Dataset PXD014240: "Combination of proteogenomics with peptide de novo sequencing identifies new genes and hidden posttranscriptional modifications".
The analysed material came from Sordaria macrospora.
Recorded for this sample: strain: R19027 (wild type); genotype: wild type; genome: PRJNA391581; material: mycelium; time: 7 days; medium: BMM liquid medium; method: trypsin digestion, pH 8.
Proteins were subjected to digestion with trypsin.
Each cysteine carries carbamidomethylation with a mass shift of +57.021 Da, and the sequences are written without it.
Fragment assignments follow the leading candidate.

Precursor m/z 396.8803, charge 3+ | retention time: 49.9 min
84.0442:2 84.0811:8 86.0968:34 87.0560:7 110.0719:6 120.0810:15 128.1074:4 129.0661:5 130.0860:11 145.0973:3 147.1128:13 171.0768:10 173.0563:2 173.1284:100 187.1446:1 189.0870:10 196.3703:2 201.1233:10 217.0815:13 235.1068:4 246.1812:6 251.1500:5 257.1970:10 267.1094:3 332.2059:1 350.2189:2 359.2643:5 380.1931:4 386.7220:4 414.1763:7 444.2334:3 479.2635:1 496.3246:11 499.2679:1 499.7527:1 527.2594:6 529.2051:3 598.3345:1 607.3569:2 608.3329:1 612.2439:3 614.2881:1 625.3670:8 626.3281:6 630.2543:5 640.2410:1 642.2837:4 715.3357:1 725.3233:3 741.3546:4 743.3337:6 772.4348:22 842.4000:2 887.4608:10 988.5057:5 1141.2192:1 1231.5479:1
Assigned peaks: {"y1 +K": 147.11, "y2 +V": 246.18, "y3 +L": 359.26, "y4 +H": 496.32, "y5 +E": 625.37, "y6 +F": 772.43, "y6^2+": 386.72, "y7 +D": 887.46, "y7^2+": 444.23, "y8 +T": 988.51, "b2 +SL": 201.12, "y1-17": 130.09, "y5-18": 607.36, "a2": 173.13, "internal TD-28": 189.09, "internal TD": 217.08, "internal HL": 251.15, "internal EH": 267.11, "internal HLV": 350.22, "internal EHL": 380.19, "internal FEH": 414.18, "internal EHLV": 479.26, "internal FEHL": 527.26, "internal DFEH": 529.21, "imm E-18": 84.04, "imm K-17": 84.08, "imm L/I": 86.10, "imm H": 110.07, "imm F": 120.08}
Match: SLTDFEHLVK (prob. 0.99)
Modified residues: none; Share of listed intensity explained: 78%; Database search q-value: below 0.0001; From protein: VPS9 domain-containing protein (SMACR_04942, A0A8S8ZCM2); Position in protein: 950-959; Species: Sordaria macrospora